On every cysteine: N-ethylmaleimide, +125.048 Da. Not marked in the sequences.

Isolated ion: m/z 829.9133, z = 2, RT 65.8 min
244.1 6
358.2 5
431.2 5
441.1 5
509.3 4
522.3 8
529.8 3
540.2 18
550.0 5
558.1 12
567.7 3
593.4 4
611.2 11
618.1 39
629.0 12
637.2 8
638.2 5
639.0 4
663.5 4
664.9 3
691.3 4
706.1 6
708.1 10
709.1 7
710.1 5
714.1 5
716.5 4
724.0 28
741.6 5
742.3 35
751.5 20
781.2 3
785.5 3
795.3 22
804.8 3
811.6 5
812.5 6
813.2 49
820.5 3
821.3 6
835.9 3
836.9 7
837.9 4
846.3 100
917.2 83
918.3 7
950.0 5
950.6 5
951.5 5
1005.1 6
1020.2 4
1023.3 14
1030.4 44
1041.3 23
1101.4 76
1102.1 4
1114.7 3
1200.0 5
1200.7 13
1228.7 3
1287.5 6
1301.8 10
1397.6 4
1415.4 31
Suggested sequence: GVTGGSVAIACPYNPK - 0.99
Modified residues: only the fixed ones | Chemical formula: C73H115N19O23S | Explained intensity: 73% | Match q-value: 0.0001 | Organism: Mus musculus | Order taken from the database: G1-V2, T3-G5, S6-V7, P12-N14, P15-K16
What each peak is: 846.3 y6; 917.2 y7; 1101.4 y9; 813.2 b10; 1030.4 y8; 618.1 y5; 742.3 b9; 1415.4 b14; 1041.3 b11; 795.3 b10-H2O; 751.5 y14++; 540.2 b7-H2O; 1023.3 b11-H2O; 629.0 b8; 558.1 b7; 611.2 b8-H2O; 918.3 y7 iso1; 244.1 y2; 1287.5 y11; 441.1 b6-H2O; 431.2 a6; 1397.6 b14-H2O

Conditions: Digestion of the proteins employed trypsin. MS2 spectra: CID, acquired on Orbitrap Fusion Lumos. The fragment scans are low resolution (about ±0.5 m/z).